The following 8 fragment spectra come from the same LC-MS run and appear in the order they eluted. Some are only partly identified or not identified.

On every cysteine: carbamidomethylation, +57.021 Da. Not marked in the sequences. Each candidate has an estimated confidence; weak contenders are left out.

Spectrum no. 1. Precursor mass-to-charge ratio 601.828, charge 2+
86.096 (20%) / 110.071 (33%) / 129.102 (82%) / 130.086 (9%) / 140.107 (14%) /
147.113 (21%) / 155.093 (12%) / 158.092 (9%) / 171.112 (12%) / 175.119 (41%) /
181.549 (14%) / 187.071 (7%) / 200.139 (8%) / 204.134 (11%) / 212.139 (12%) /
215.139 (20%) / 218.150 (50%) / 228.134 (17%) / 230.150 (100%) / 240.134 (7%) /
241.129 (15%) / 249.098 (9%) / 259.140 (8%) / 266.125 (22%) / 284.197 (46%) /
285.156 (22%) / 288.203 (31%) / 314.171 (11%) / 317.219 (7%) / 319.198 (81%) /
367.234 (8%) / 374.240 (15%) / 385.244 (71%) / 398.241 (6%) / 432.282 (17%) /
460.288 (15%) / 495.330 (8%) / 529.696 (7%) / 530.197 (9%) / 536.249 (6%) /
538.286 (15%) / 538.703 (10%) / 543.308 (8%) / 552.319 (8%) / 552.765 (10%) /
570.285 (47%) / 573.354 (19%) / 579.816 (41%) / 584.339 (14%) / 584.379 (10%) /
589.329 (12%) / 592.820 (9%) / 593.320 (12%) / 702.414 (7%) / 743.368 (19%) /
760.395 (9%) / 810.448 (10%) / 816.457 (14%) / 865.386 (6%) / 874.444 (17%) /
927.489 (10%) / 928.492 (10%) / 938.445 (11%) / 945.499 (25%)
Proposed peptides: {"TRENLEK[+56.0262]TR": "90%"}
Matched peaks: immonium L/I at 86.096, y1-NH3 at 158.092, y1 at 175.119, b2-NH3 at 241.129, y2-NH3 at 259.140, y3 at 460.288, y4 at 589.329, precursor-H2O 2+ at 592.820, precursor-NH3 2+ at 593.320, y5 at 702.414, b6 at 743.368, y6 at 816.457, b7 at 927.489, b7 isotope at 928.492, y7 at 945.499

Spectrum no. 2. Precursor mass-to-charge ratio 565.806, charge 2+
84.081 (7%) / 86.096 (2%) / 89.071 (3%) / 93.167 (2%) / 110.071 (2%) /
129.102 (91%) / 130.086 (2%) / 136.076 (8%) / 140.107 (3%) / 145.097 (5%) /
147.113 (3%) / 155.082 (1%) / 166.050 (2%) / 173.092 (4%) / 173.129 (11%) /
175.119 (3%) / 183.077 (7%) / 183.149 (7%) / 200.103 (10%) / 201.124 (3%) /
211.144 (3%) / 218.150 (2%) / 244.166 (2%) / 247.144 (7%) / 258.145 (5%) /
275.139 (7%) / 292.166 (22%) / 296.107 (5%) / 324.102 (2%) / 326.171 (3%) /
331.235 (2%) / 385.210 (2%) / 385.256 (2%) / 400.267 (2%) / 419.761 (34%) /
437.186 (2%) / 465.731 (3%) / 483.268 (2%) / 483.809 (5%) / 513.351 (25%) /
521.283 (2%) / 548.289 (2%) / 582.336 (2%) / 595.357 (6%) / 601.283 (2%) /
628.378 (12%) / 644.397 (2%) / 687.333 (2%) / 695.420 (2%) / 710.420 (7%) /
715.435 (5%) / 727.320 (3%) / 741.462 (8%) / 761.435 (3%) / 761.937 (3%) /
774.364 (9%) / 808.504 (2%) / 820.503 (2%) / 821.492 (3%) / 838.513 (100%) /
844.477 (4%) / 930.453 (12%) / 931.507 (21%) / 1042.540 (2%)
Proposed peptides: {"AQSEAEK[+56.0262]LAK": "40%"}
Matched peaks: immonium K-NH3 at 84.081, immonium L/I at 86.096, y1-H2O at 129.102, y1-NH3 at 130.086, y1 at 147.113, b2-NH3 at 183.077, b2 at 200.103, y2-NH3 at 201.124, y2 at 218.150, y3 at 331.235, y9-H2O 2+ at 521.283, y5 at 644.397, y6 at 715.435, y7 at 844.477, y8 at 931.507, y9-NH3 at 1042.540

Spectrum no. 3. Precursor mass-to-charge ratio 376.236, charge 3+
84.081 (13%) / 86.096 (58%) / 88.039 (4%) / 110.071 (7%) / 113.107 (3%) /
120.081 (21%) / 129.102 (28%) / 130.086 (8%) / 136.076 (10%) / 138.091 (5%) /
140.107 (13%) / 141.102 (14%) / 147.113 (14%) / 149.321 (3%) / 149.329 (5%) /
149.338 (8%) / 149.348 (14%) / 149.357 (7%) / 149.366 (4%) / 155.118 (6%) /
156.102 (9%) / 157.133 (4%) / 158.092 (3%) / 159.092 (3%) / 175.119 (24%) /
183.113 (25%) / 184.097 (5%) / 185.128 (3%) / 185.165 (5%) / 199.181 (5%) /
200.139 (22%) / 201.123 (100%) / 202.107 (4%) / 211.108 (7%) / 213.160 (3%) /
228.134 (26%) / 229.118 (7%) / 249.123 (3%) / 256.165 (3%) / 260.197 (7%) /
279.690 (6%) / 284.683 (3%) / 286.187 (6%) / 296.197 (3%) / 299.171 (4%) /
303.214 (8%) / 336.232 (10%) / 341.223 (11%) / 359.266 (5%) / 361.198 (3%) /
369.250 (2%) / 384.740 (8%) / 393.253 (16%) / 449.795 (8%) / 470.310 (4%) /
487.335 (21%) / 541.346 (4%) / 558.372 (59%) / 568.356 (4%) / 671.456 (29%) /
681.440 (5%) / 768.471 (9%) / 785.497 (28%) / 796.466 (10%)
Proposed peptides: {"DLINLAK[+56.0262]KR": "90%"}
Matched peaks: immonium K-NH3 at 84.081, immonium L/I at 86.096, a1 at 88.039, int(LA-CO) at 157.133, y1-NH3 at 158.092, y1 at 175.119, int(LA) at 185.128, int(IN-CO) at 200.139, a2 at 201.123, b2-H2O at 211.108, int(IN) at 228.134, b2 at 229.118, int(AK[+56.0262]) at 256.165, y4 2+ at 279.690, y2-NH3 at 286.187, int(NLA) at 299.171, y2 at 303.214, y5 2+ at 336.232, int(LAK[+56.0262]) at 369.250, y6-NH3 2+ at 384.740, y6 2+ at 393.253, y7 2+ at 449.795, y3-NH3 at 470.310, y3 at 487.335, y4-NH3 at 541.346, y4 at 558.372, y5 at 671.456, y6-NH3 at 768.471, y6 at 785.497

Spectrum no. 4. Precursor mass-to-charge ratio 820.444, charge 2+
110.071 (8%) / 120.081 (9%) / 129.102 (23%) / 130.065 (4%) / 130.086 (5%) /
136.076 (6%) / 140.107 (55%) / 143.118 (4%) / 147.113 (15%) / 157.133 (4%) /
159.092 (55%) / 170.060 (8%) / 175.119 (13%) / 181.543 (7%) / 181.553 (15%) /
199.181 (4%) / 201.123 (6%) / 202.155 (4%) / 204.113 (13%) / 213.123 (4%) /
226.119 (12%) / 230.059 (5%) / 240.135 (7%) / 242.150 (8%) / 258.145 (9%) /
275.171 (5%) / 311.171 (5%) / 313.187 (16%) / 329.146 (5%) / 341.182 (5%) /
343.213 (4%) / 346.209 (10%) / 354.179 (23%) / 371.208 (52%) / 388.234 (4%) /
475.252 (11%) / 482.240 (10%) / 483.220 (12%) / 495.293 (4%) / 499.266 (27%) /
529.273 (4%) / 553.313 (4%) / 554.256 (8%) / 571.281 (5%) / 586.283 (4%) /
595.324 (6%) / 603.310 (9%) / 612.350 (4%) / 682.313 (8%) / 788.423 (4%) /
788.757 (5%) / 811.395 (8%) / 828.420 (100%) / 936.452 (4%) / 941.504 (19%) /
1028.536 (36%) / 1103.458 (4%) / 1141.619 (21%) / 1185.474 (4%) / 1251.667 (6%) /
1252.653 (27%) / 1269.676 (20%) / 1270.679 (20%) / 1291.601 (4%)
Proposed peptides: {"WK[+56.0262]QLSLPQQEAQK": "90%"}
Matched peaks: y1-H2O at 129.102, y1-NH3 at 130.086, y1 at 147.113, immonium W at 159.092, int(LS) at 201.123, int(PQ) at 226.119, int(QL) at 242.150, y2-NH3 at 258.145, y2 at 275.171, int(K[+56.0262]Q) at 313.187, int(QEA) at 329.146, a2 at 343.213, y3 at 346.209, b2-NH3 at 354.179, b2 at 371.208, y4 at 475.252, b3-NH3 at 482.240, int(PQQE) at 483.220, b3 at 499.266, int(PQQEA) at 554.256, y5-NH3 at 586.283, b4-NH3 at 595.324, y5 at 603.310, b4 at 612.350, int(PQQEAQ) at 682.313, y7-NH3 at 811.395, y7 at 828.420, y8 at 941.504, y9 at 1028.536, y10 at 1141.619, y11-H2O at 1251.667, y11-NH3 at 1252.653, y11 at 1269.676, y11 isotope at 1270.679

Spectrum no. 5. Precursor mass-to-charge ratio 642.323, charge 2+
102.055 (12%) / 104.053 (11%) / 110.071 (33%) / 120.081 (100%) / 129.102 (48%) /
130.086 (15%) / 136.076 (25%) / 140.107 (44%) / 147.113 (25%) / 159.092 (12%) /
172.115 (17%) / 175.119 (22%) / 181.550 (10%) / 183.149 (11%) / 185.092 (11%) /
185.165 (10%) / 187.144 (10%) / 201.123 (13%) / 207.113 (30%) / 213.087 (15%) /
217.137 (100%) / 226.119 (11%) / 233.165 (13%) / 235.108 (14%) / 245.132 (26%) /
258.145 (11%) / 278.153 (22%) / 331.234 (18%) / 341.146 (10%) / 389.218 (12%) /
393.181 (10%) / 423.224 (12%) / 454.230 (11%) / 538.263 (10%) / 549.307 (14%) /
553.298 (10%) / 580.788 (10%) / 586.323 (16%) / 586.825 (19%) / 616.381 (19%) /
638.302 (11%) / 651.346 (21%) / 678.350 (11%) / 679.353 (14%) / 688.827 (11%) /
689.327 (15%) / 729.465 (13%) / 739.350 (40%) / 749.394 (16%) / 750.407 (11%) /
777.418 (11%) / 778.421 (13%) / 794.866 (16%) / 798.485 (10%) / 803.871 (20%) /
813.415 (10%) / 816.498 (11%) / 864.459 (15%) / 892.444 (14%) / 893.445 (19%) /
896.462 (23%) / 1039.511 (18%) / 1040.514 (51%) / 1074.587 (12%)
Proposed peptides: {"MIFDVESMK[+56.0262]K": "90%"}
Matched peaks: immonium E at 102.055, immonium M at 104.053, immonium F at 120.081, y1-H2O at 129.102, y1-NH3 at 130.086, y1 at 147.113, a2 at 217.137, b2 at 245.132, y2 at 331.234, y4 at 549.307, y5 at 678.350, y6 at 777.418, y7 at 892.444, y8 at 1039.511

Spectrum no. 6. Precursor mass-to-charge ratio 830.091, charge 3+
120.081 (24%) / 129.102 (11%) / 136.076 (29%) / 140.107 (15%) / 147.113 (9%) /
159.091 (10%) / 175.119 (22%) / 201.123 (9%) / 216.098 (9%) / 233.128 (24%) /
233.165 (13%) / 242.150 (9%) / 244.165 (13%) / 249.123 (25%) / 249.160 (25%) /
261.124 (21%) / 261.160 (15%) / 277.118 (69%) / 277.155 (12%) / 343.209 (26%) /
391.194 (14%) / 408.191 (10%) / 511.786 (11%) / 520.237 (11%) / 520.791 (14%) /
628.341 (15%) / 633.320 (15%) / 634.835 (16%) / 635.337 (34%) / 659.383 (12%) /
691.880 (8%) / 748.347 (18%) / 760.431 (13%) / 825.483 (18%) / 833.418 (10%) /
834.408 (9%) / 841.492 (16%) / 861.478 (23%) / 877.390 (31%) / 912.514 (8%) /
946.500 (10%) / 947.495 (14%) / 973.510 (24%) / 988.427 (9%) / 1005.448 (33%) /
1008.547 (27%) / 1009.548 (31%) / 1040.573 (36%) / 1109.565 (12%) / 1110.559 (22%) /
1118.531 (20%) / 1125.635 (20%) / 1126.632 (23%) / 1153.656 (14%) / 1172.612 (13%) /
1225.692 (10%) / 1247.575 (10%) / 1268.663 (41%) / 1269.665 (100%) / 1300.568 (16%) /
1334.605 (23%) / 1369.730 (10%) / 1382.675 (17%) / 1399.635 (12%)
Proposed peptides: {"K[+56.0262]IRELESQISELQEDLESER picked at isotope +1": "70%"}
Matched peaks: y1 at 175.119, y3 at 391.194, b8-H2O 2+ at 511.786, y4 at 520.237, b8 2+ at 520.791, y5 at 633.320, y6 at 748.347, b6 at 825.483, y7 at 877.390, b7 at 912.514, y8-NH3 at 988.427, y8 at 1005.448, b8 at 1040.573, y9 at 1118.531, b9 at 1153.656, y10 at 1247.575, y11 at 1334.605, b11 at 1369.730

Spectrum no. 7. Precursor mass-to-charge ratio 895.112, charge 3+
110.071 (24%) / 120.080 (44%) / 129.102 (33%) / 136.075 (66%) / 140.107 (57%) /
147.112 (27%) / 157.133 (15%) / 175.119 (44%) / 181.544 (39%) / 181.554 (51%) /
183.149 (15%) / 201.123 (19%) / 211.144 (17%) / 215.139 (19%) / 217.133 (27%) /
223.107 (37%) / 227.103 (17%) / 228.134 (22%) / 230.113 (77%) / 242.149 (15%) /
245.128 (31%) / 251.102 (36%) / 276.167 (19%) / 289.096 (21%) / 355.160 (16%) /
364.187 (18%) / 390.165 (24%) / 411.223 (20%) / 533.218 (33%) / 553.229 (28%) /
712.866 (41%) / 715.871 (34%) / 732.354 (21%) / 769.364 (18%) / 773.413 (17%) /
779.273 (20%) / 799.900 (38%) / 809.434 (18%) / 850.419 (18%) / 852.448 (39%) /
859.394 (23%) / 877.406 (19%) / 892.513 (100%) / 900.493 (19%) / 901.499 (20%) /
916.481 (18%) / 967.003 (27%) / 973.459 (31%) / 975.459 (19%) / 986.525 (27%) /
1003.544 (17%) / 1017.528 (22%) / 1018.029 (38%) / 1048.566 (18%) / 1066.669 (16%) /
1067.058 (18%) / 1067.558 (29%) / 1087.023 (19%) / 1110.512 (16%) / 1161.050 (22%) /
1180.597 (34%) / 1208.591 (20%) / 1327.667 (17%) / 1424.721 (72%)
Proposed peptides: {"TQLPYEYYSLPFCQPSK[+56.0262]ITYK picked at isotope +1": "40%"}
Matched peaks: immonium F at 120.080, y1-H2O at 129.102, immonium Y at 136.075, y1 at 147.112, b2 at 230.113, int(YSL) at 364.187, int(PYE) at 390.165, y3 at 411.223, int(PFCQ) at 533.218, int(PYEY) at 553.229, y11 2+ at 712.866, b6 at 732.354, b7-H2O at 877.406, y7 at 892.513, y8-NH3 at 1003.544, y9 at 1180.597, y10 at 1327.667, y11 at 1424.721

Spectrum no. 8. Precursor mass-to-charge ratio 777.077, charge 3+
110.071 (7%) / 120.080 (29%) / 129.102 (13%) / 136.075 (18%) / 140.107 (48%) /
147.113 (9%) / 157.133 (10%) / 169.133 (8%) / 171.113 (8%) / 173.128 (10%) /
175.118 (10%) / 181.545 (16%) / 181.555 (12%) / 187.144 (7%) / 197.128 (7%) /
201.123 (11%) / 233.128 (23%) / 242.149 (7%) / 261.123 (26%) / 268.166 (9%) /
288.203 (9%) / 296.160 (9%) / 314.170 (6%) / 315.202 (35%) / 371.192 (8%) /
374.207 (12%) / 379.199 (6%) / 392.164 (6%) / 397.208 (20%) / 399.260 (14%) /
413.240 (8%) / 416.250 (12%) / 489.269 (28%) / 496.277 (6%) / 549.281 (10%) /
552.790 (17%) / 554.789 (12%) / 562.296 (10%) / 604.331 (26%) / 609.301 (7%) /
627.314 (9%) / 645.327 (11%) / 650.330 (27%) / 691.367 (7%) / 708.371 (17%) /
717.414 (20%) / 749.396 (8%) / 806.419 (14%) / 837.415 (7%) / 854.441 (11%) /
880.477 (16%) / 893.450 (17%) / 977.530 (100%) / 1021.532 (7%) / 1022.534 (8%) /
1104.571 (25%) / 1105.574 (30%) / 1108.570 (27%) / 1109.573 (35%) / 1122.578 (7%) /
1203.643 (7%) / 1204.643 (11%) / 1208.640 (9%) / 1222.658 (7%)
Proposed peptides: {"IGFGSFVEK[+56.0262]TVMPYISTTPAK": "90%"}
Matched peaks: immonium F at 120.080, y1-H2O at 129.102, immonium Y at 136.075, y1 at 147.113, b2 at 171.113, y2-NH3 at 201.123, int(PY-CO) at 233.128, int(PY) at 261.123, int(EK[+56.0262]-H2O) at 296.160, int(EK[+56.0262]) at 314.170, y3 at 315.202, int(TTPA) at 371.192, int(PYI) at 374.207, int(MPY) at 392.164, int(VEK[+56.0262]) at 413.240, y4 at 416.250, y9 2+ at 489.269, b10-H2O 2+ at 552.790, y10 2+ at 554.789, y6 at 604.331, b6 at 609.301, b7 at 708.371, y7 at 717.414, b8 at 837.415, b15-H2O 2+ at 854.441, y8 at 880.477, y9 at 977.530, b9 at 1021.532, b9 isotope at 1022.534, b10-H2O at 1104.571, b10-H2O isotope at 1105.574, y10 at 1108.570, y10 isotope at 1109.573, b10 at 1122.578, b11-H2O at 1203.643

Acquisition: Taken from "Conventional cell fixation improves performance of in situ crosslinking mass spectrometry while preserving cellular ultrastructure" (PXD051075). The study's record names Escherichia coli and Homo sapiens. Recorded for this sample: strain: A549; material: cells; treatment: no fixation; dose: 1 mM labeling reagent; time: 30 min labeling; medium: Ham's F-12K with 10% FBS. Digest: trypsin. The fragmentation method was HCD, and the measurements were made on Orbitrap Eclipse.